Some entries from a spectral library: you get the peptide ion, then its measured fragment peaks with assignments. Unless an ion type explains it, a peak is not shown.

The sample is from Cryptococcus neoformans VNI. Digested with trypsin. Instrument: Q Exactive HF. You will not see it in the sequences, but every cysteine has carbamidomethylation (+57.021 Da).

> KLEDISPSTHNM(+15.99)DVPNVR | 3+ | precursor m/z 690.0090
(70.066, 112) (imm. P)
(72.081, 219) (imm. V)
(84.081, 1000) (imm. K-17)
(86.097, 359) (imm. L/I)
(101.108, 208) (a1)
(110.072, 469) (imm. H)
(175.119, 242) (y1)
(224.175, 118) (b2-18)
(242.186, 318) (b2)
(353.217, 84) (b3-18)
(371.227, 218) (b3)
(468.247, 106) (b4-18)
(485.283, 473) (y4)
(486.254, 263) (b4)
(549.262, 88) (y9(2+))
(584.352, 401) (y5)
(599.338, 186) (b5)
(611.805, 110) (b11(2+))
(668.676, 139) (parent-64(3+))
(669.009, 192) (parent-64(3+) M+1)
(684.333, 178) (parent-17(3+))
(686.370, 118) (b6)
(735.342, 184) (y13(2+))
(742.840, 75) (b13(2+))
(743.337, 95) (b13(2+) M+1)
Est. probability: 0.99

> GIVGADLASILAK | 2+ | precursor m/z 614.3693
(72.081, 1000) (imm. V)
(86.097, 237) (imm. L/I)
(129.102, 57) (y1-18)
(130.086, 25) (y1-17)
(143.118, 730) (a2)
(147.113, 91) (y1)
(157.097, 150) (internal-VG)
(171.113, 859) (b2)
(185.165, 20) (internal-IV-28)
(200.139, 16) (y2-18)
(213.159, 22) (internal-IV)
(218.150, 112) (y2)
(228.134, 96) (internal-VGA)
(270.181, 276) (b3)
(299.207, 46) (a4)
(327.202, 100) (b4)
(331.234, 115) (y3)
(343.161, 119) (internal-VGAD)
(357.177, 28) (internal-GADL)
(370.245, 102) (a5)
(398.239, 71) (b5)
(444.317, 33) (y4)
(495.255, 12) (b6-18)
(513.267, 17) (b6)
(520.312, 13) (y11-18(2+))
(529.315, 174) (y11(2+))
(531.349, 131) (y5)
(602.386, 227) (y6)
(605.362, 13) (parent-18(2+))
(626.350, 16) (b7)
(715.471, 95) (y7)
(830.497, 105) (y8)
(901.538, 36) (y9)
(958.554, 108) (y10)
Est. probability: 0.99

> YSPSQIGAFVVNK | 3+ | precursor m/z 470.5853
(70.066, 230) (imm. P)
(72.081, 510) (imm. V)
(74.061, 27) (y1(2+))
(84.045, 83) (imm. Q-17)
(84.081, 44) (imm. K-17)
(86.097, 1000) (imm. L/I)
(101.071, 120) (imm. Q)
(120.081, 248) (imm. F)
(129.066, 44) (internal-GA)
(129.102, 126) (y1-18)
(130.086, 33) (y1-17)
(136.076, 362) (imm. Y)
(143.118, 33) (internal-IG-28)
(147.113, 88) (y1)
(171.113, 48) (internal-IG)
(185.092, 36) (internal-SP)
(219.149, 39) (internal-FV-28)
(223.108, 112) (a2)
(244.129, 24) (y2-17)
(247.145, 39) (internal-FV)
(251.102, 95) (b2)
(261.155, 118) (y2)
(276.134, 31) (internal-GAF)
(295.140, 69) (internal-PSQ-18)
(303.684, 36) (y5(2+))
(313.150, 132) (internal-PSQ)
(343.198, 37) (y3-17)
(360.224, 138) (y3)
(375.202, 41) (internal-GAFV)
(426.235, 26) (internal-PSQI)
(459.292, 131) (y4)
(545.234, 61) (b5-18)
(563.245, 100) (b5)
(606.361, 103) (y5)
(677.397, 29) (y6)
(734.420, 104) (y7)
Est. probability: 0.99

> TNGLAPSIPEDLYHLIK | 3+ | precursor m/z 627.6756
(70.066, 280) (imm. P)
(74.061, 345) (y1(2+))
(84.045, 79) (imm. E-18)
(86.097, 1000) (imm. L/I)
(129.102, 81) (y1-18)
(147.113, 117) (y1)
(167.081, 116) (internal-PS-18)
(171.113, 75) (internal-GL)
(185.092, 211) (internal-PS)
(199.071, 65) (b2-17)
(216.098, 427) (b2)
(227.102, 127) (internal-PE)
(238.117, 62) (internal-APS-18)
(255.108, 81) (b3-18)
(256.129, 102) (internal-APS)
(273.120, 308) (b3)
(280.165, 318) (internal-PSI-18)
(285.155, 83) (internal-NGL)
(298.176, 191) (internal-PSI)
(358.207, 108) (a4)
(369.175, 122) (b4-17)
(369.213, 101) (internal-LAPS)
(373.280, 67) (y3)
(386.203, 80) (b4)
(439.230, 83) (b5-18)
(440.212, 108) (b5-17)
(457.237, 65) (b5)
(564.307, 207) (y9(2+))
(623.312, 85) (b7-18)
(641.324, 81) (b7)
(712.893, 135) (y12(2+))
Est. probability: 0.99